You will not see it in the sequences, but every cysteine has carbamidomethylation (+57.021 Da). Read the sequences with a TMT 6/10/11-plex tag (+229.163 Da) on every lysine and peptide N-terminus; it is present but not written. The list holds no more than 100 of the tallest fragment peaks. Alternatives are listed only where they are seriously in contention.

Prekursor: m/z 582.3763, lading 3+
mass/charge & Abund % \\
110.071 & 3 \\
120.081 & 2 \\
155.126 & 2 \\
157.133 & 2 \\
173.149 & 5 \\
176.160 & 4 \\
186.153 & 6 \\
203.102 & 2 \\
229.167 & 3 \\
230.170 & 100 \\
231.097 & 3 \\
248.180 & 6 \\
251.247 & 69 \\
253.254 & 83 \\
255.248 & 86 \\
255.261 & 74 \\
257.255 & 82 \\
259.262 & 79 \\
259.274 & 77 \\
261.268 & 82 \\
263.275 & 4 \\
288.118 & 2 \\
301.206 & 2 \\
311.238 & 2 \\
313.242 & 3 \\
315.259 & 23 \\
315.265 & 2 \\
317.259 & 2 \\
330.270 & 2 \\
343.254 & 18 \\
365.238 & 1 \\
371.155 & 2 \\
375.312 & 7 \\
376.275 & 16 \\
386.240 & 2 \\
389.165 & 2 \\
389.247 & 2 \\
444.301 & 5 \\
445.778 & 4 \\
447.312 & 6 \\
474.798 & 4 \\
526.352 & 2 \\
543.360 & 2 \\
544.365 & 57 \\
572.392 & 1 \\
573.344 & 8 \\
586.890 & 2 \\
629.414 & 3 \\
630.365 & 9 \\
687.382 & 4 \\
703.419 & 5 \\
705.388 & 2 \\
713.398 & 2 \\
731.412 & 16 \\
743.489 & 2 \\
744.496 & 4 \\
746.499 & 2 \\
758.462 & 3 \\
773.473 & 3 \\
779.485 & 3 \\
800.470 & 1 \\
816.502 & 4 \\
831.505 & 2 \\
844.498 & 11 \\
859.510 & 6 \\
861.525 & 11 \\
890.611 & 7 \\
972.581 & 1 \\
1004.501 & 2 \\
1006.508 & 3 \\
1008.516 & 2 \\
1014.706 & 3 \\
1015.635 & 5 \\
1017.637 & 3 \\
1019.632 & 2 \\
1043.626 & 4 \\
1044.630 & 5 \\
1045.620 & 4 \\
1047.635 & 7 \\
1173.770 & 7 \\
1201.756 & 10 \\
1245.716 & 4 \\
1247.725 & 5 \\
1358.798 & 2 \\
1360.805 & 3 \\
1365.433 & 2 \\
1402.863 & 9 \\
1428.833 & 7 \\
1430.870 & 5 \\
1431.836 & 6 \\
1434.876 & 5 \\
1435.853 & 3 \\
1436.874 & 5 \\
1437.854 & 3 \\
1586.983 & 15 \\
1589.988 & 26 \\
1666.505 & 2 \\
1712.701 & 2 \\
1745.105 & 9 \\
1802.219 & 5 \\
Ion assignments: 376.275 (y(1)); 447.312 (y(2)); 544.365 (y(3)); 1014.706 (y(5)); 586.890 (y(7) 2+); 1402.863 (y(9)); 343.254 (b(1)); 444.301 (b(2)); 573.344 (b(3)); 630.365 (b(4)); 731.412 (b(5)); 844.498 (b(6)); 1201.756 (b(7)); 526.352 (y(3)-H2O); 713.398 (b(5)-H2O); 315.259 (a(1)); 703.419 (a(5)); 816.502 (a(6)); 1745.105 (p); 230.170 (whole tag)
Suggested sequence: ITEGTLKPAK (confidence 99%)
Mods: only the fixed ones; Share of listed intensity explained: 26%; Backbone bonds with an ion: 9 of 9; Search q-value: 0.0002

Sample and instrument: Organism of origin: Mytilus galloprovincialis. Experimental condition: material: oocytes; multiplexed conditions: seawater control, DMSO 1.5 M, ethylene glycol 1.5 M, each cryoprotectant with flash freezing or monitored slow freezing; fraction: 7. Proteins were cut into peptides with trypsin. Acquisition instrument: LTQ Orbitrap Elite.